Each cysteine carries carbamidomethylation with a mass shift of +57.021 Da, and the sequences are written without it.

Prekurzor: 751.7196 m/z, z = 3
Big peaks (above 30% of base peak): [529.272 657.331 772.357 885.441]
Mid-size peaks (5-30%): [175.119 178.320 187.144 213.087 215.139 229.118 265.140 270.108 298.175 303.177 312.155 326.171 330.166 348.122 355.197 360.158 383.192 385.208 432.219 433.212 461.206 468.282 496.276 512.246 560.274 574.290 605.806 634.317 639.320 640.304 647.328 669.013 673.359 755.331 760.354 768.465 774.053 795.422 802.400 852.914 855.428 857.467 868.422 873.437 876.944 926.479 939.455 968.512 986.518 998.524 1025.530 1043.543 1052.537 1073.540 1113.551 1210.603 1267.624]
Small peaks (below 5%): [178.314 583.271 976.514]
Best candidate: LTDMLVEALGPDILDQPEQR [0.99]
Modified residues: none
Elemental formula: C97H161N25O34S
Matched intensity: 79%
Backbone bonds with an ion: 18 of 19
Stretches of unproven order: L1-T2
Peak assignments:
175.119	y1
187.144	a2
213.087	int(PD)
215.139	b2
229.118	int(VE)
265.140	y4^2
270.108	int(GPD)
303.177	y2
312.155	b3-H2O
326.171	int(PDI)
330.166	b3
348.122	int(TDM)
360.158	int(DML)
383.192	int(LGPD)
432.219	y3
433.212	a4
461.206	b4
512.246	y4-NH3
529.272	y4
574.290	b5
605.806	y10^2
634.317	y11^2
639.320	y5-H2O
640.304	y5-NH3
657.331	y5
673.359	b6
755.331	y6-NH3
772.357	y6
802.400	b7
855.428	b8-H2O
868.422	y7-NH3
873.437	b8
885.441	y7
968.512	b9-H2O
986.518	b9
998.524	y8
1025.530	b10-H2O
1043.543	b10
1113.551	y9
1210.603	y10
1267.624	y11

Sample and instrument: Sample conditions: organism: Homo sapiens; method: Orbitrap Fusion Lumos, trypsin digest, EThcD. Digested with trypsin. The data were collected using HCD fragmentation.